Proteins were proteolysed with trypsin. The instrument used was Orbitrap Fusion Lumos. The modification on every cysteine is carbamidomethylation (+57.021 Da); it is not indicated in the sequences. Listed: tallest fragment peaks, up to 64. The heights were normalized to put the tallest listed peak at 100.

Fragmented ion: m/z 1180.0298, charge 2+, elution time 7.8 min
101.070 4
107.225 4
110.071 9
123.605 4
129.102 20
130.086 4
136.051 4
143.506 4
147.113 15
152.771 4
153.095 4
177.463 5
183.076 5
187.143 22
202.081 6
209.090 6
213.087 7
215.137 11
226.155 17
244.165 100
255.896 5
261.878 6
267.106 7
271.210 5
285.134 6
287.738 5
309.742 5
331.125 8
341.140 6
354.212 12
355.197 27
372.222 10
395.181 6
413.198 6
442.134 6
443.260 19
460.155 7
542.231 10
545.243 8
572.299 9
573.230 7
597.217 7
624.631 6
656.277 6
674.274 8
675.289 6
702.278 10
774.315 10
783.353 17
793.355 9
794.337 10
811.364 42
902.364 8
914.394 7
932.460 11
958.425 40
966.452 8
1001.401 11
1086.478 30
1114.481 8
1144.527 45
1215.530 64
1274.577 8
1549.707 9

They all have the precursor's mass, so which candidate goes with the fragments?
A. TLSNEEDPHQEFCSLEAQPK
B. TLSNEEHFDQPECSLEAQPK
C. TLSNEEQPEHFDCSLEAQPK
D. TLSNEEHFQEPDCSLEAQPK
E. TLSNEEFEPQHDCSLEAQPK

Option D.

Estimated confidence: very high
Ion assignments: 147.113 is y1, 244.165 is y2, 372.222 is y3, 443.260 is y4, 572.299 is y5, 932.460 is y8, 1144.527 is y10, 215.137 is b2, 811.364 is b7, 958.425 is b8, 1086.478 is b9, 1215.530 is b10, 794.337 is b13^2, 129.102 is y1-18, 130.086 is y1-17, 226.155 is y2-18, 354.212 is y3-18, 355.197 is y3-17, 656.277 is b6-18, 793.355 is b7-18, 187.143 is a2, 202.081 is int(SN), 213.087 is int(PD), 267.106 is int(EH), 285.134 is int(HF), 331.125 is int(SNE), 542.231 is int(EHFQ), 573.230 is int(PDCSL), 702.278 is int(PDCSLE), 101.070 is Imm-Q, 110.071 is Imm-H